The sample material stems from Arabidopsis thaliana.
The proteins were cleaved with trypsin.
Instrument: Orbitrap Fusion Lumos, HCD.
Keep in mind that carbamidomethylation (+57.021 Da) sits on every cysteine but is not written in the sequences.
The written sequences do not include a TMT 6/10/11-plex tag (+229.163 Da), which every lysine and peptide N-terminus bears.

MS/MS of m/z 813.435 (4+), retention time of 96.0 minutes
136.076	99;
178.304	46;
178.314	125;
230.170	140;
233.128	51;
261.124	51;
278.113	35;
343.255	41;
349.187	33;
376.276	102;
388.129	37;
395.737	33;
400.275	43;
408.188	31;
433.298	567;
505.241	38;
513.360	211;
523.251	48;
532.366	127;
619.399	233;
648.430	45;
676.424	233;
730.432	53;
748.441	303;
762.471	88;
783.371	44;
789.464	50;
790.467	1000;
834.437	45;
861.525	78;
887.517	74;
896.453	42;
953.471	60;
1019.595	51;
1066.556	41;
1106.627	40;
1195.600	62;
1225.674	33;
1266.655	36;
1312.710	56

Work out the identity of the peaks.
ion	m/z
imm. Y	136.076
whole tag	230.170
int. PY-CO	233.128
int. PY	261.124
int. YN	278.113
b_1	343.255
int. PPPG	349.187
y_1	376.276
b_2	400.275
y_2	433.298
b_3	513.360
int. PPPGSS	523.251
y_3	532.366
y_4	619.399
a_4	648.430
b_4	676.424
y_5-H2O	730.432
y_5	748.441
a_5	762.471
b_5	790.467
y_6	861.525
b_6	887.517
y_8	1019.595
y_9	1106.627
b_10	1225.674
y_10	1266.655
b_11	1312.710

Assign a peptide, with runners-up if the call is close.
LGLYNPPPGSSPYLGLECSGTIESVGK - 0.99

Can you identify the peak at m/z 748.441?
m/z 748.441 is y_5: the last 5 residues (ESVGK), charge 1+.

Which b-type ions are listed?
b1, b2, b3, b4, b5, b6, b10 and b11.

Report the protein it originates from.
Aspergillus nuclease S1 (AT9943_LOCUS16265, A0A7G2EZ87), residues 15 to 41; it is shared, with other genes numbering 2.